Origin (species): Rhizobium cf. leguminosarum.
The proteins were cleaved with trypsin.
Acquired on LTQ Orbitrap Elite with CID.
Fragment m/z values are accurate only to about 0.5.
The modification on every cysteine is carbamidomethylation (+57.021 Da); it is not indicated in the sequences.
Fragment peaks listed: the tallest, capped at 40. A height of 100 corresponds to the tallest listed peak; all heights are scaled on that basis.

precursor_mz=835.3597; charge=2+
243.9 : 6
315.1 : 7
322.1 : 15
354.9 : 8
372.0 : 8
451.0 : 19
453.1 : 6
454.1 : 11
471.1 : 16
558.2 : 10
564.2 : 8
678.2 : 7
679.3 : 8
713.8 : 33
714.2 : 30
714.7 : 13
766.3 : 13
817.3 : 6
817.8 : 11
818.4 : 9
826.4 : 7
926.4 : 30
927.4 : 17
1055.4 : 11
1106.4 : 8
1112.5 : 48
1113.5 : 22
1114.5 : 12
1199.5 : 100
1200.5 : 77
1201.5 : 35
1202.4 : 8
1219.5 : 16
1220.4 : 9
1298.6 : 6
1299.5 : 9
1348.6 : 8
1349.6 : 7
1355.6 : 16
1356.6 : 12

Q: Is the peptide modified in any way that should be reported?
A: No reportable modification.

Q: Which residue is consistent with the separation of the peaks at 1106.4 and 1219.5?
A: Delta = 113.1; match: leucine or isoleucine (L/I) (residue mass 113.1).

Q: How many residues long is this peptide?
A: It contains 15 residues.

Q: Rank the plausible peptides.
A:
1. DQAGVSGECSDIEFR | firm

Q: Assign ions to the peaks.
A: 322.1 y2 +FR | 451.0 y3 +E | 564.2 y4 +I | 679.3 y5 +D | 766.3 y6 +S | 926.4 y7 +C | 1055.4 y8 +E | 1112.5 y9 +G | 1199.5 y10 +S | 1298.6 y11 +V | 1355.6 y12 +G | 678.2 y12^2 | 713.8 y13^2 +A | 243.9 b2 +DQ | 315.1 b3 +A | 372.0 b4 +G | 471.1 b5 +V | 558.2 b6 +S | 1106.4 b11 | 1219.5 b12 +I | 1348.6 b13 +E | 354.9 b4-17 | 453.1 b5-18 | 454.1 b5-17 | 826.4 parent-18^2 | 927.4 y7+i | 1113.5 y9+i | 1200.5 y10+i | 1220.4 b12+i | 1349.6 b13+i | 1356.6 y12+i

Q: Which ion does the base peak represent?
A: The annotation at m/z 1199.5 is y10, which stands for the last 10 residues (SGECSDIEFR), charge 1+.

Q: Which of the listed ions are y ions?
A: y2, y3, y4, y5, y6, y7, y8, y9, y10, y11, y12 and y13.

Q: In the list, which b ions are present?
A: b2, b3, b4, b5, b6, b11, b12 and b13.